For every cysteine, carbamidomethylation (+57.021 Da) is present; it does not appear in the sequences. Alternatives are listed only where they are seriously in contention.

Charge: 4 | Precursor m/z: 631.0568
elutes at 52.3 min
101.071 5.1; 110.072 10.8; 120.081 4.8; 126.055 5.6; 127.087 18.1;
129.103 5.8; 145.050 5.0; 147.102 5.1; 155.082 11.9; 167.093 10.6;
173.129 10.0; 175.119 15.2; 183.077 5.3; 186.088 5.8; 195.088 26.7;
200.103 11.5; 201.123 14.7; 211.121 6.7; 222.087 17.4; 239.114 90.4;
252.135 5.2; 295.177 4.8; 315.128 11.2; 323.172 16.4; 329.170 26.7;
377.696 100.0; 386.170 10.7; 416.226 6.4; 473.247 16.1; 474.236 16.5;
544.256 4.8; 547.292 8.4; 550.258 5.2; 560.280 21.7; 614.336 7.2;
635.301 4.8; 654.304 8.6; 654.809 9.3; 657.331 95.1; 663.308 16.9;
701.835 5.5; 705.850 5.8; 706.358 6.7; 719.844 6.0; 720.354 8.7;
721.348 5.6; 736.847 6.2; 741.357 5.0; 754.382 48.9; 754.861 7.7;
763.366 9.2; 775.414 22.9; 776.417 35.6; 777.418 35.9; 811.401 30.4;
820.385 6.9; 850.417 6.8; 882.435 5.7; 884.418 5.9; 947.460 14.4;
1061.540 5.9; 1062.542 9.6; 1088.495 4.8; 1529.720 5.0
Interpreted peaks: 175.119 y1 +R, 416.226 y4 +PGS, 473.247 y5 +G, 560.280 y6 +S, 657.331 y7 +P, 329.170 y7^2+, 754.382 y8 +P, 377.696 y8^2+, 811.401 y9 +G, 882.435 y10 +A, 706.358 y16^2+, 239.114 b2 +TH, 663.308 b14^2+, 719.844 b15^2+ +L, 763.366 b16^2+ +S, 820.385 b17^2+ +N, 884.418 b19^2+ +AG, 200.103 y4-NH3^2+, 211.121 a2, 127.087 int PG-CO, 155.082 int PG, 173.129 int LS-CO, 186.088 int NA, 201.123 int LS, 252.135 int PGP, 323.172 int PGPA, 110.072 immonium H
Peptide candidates:
1. THPGPAPPSHMASGLSNAGPPSGPGSR (prob. 0.99)
Modifications: none; Calculated mass: 2520.1928 Da; Precursor mass error: +2.1 ppm; Share of listed intensity explained: 63%; Bond coverage: 13 of 26; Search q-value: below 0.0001; From protein: MIR domain-containing protein (CHLRE_16g665450v5, A0A2K3CTW4); Organism: Chlamydomonas reinhardtii; Neutral mass: 2520.198 Da; Residues the ladder does not order: T1-H2, P3-M11, A12-G14, P24-S26

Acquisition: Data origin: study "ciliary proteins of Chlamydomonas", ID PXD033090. Sample from Chlamydomonas reinhardtii. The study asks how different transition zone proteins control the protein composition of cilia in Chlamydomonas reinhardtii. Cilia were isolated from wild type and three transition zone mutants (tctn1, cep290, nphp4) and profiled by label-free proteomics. Sample conditions: strain: 21gr (CC-1690, mt+); genotype: wild type; material: cilia. The protease here was trypsin. Run on Q Exactive HF, fragmented with HCD.